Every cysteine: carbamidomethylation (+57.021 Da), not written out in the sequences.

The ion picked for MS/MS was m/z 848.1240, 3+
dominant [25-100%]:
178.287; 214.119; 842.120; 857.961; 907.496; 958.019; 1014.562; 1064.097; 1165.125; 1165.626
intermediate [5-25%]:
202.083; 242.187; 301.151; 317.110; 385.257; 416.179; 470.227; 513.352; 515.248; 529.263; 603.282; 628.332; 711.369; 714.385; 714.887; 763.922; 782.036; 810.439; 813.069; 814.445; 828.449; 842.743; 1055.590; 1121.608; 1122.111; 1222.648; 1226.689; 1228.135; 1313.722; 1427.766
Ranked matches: unidentified
Neutral mass: 2541.350 Da

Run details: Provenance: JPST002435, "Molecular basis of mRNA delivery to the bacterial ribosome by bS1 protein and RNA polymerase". In terms of species, the sample is from Escherichia coli. Digestion was done with trypsin. These are HCD spectra acquired on Orbitrap Fusion Lumos.